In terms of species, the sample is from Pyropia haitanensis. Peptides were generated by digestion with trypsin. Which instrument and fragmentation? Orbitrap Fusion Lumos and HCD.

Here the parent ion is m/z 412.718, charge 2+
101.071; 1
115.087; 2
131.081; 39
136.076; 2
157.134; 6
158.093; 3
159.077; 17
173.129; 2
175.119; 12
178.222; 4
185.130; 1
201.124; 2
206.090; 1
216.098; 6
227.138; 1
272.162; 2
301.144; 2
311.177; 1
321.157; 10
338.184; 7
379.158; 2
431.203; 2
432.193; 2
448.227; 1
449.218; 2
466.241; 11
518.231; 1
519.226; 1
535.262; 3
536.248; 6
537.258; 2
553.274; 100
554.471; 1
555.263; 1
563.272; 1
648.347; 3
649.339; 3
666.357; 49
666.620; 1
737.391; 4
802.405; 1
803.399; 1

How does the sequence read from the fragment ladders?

The precursor ion at m/z 412.718 carries charge 2+, so its neutral mass is 823.421 Da.

Starting from water plus a proton (19.018), the y series reads from the C-terminus:
y1 175.119: +156.101 = R
y2 338.184: +163.065 = Y
y3 466.241: +128.057 = Q
y4 553.274: +87.033 = S
y5 666.357: +113.083 = L/I
y6 737.391: +71.034 = A
What is left from the last y ion to MH+: 87.04 = S

For the b series, read from the N-terminus and start from a proton (1.007):
b2 159.077: +158.070 = a gap (could be A + S, or G + T, in either order)
b3 272.162: +113.085 = L/I

Result: SAISQYR, 823.419 Da (calculated). Note that the steps do not separate L from I.

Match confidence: confident
Fragment assignments: 175.12 -> y1, 338.18 -> y2, 466.24 -> y3, 553.27 -> y4, 666.36 -> y5, 737.39 -> y6, 159.08 -> b2, 272.16 -> b3, 158.09 -> y1-NH3, 321.16 -> y2-NH3, 449.22 -> y3-NH3, 535.26 -> y4-H2O, 536.25 -> y4-NH3, 648.35 -> y5-H2O, 131.08 -> a2, 157.13 -> int. AI-CO, 173.13 -> int. IS-CO, 185.13 -> int. AI, 201.12 -> int. IS, 216.10 -> int. SQ, 101.07 -> immonium Q, 136.08 -> immonium Y